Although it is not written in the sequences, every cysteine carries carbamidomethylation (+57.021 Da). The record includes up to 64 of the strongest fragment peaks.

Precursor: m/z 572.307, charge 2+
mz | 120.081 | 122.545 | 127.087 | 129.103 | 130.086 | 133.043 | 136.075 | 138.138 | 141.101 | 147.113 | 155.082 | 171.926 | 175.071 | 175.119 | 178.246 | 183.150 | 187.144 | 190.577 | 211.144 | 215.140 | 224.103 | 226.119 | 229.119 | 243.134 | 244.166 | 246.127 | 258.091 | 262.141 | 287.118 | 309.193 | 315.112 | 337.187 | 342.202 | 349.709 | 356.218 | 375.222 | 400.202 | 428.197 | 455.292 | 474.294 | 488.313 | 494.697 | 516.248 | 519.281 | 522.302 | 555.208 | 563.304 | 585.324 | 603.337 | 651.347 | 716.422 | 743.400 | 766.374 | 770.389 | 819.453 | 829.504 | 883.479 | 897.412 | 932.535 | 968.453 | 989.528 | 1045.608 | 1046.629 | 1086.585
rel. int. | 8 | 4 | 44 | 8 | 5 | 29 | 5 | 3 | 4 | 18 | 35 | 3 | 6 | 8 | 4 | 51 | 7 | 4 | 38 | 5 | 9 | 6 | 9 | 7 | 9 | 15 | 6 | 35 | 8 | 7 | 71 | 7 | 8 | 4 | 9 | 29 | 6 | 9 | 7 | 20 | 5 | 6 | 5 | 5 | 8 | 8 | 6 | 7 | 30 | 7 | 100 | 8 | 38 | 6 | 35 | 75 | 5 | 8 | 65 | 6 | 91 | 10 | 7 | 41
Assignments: 147.113 y1 +K | 262.141 y2 +D | 375.222 y3 +I | 474.294 y4 +V | 603.337 y5 +E | 716.422 y6 +L | 829.504 y7 +L | 989.528 y8 +C | 1086.585 y9 +P | 155.082 b2 +GP | 315.112 b3 +C | 428.197 b4 +L | 129.103 y1-H2O | 130.086 y1-NH3 | 585.324 y5-H2O | 349.709 y6-H2O^2 | 127.087 a2 | 287.118 a3 | 400.202 a4 | 563.304 precursor-H2O^2 | 215.140 int(LE-CO) | 229.119 int(EV) | 243.134 int(LE) | 258.091 int(PC) | 342.202 int(LEV) | 356.218 int(LLE) | 516.248 int(CLLE) | 133.043 immonium C(cam)
Peptide matches: {"GPCLLEVIDK": "firm, 99%"}
Modified residues: only the fixed ones; Bonds covered: 9 of 9; Protein: HBS1-like protein (LOC113492864, A0A7E5VDL7); Residues: 459-468; Measured neutral mass: 1142.599 Da; Residues the ladder does not order: none

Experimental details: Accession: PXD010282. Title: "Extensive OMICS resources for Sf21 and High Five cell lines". Species in the dataset: Spodoptera frugiperda and Trichoplusia ni. Protease used: trypsin. Multiply charged fragments may be listed at their singly charged m/z, since the data were charge-deconvoluted.